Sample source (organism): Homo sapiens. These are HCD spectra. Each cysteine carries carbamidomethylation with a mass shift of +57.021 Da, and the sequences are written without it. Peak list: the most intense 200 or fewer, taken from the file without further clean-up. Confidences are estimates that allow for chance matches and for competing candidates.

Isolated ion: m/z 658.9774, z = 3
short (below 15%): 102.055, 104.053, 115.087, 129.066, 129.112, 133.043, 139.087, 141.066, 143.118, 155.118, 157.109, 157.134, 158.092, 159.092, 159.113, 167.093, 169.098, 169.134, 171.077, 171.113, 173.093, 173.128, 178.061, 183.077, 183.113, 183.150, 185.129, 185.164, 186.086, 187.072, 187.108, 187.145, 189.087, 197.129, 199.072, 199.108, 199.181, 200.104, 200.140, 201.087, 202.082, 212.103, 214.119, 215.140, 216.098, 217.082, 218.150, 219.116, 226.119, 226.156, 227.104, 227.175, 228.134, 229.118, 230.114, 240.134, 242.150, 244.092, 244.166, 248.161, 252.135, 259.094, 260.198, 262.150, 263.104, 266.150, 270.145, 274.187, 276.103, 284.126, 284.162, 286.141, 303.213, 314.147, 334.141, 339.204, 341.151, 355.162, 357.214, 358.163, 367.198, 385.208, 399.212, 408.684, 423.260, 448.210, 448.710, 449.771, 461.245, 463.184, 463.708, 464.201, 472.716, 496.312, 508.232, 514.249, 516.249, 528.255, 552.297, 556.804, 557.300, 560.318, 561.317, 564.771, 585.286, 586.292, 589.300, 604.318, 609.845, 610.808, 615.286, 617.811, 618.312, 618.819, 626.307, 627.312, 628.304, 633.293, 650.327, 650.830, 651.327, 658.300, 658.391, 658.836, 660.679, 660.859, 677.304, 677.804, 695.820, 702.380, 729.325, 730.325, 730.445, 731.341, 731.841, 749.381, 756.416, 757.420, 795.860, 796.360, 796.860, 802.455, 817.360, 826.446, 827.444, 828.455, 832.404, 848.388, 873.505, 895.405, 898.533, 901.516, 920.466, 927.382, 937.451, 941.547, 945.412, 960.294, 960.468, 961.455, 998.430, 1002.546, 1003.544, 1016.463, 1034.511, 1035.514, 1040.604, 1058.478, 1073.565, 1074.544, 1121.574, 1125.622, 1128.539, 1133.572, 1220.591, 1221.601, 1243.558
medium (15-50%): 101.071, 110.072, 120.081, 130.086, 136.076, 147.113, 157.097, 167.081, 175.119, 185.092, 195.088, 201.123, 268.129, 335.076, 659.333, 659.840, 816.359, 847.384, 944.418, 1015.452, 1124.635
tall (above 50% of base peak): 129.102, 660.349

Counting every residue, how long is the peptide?
Number of residues: 18.

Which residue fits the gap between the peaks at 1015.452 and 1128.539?
Difference 113.087, in line with leucine or isoleucine (L/I) (residue mass 113.084).

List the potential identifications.
PSTVEAFDLAQSNSEHSR, probability 99%

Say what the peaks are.
101.071  imm(Q)
102.055  imm(E)
110.072  imm(H)
120.081  imm(F)
129.112  imm(R)
157.097  a2
157.109  y1-H2O
158.092  y1-NH3
167.081  b2-H2O
175.119  y1
185.092  b2
262.150  y2
268.129  b3-H2O
286.141  b3
334.141  internal AFD
357.214  a4
367.198  b4-H2O
385.208  b4
399.212  y3
408.684  y7^2
463.184  internal EAFD
463.708  y8-H2O^2
464.201  y8-NH3^2
472.716  y8^2
508.232  y9^2
514.249  b5
528.255  y4
564.771  y10^2
585.286  b6
586.292  b6 13C
615.286  y5
695.820  y12^2
729.325  y6
730.325  y6 13C
731.341  y13^2
731.841  y13^2 13C
795.860  y14^2
796.360  y14^2 13C
796.860  y14^2 13C2
816.359  y7
817.360  y7 13C
847.384  b8
848.388  b8 13C
927.382  y8-NH3
944.418  y8
960.468  b9
998.430  y9-NH3
1015.452  y9
1016.463  y9 13C
1128.539  y10
1243.558  y11

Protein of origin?
Phosphoribosylformylglycinamidine synthase (PFAS, O15067), residues 214 to 231.

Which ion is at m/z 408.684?
The identity of the m/z 408.684 peak is y7^2: the last 7 residues (SNSEHSR), charge 2+.

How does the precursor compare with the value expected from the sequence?
Using the theoretical m/z of 658.9766, one obtains an error of +1.3 ppm.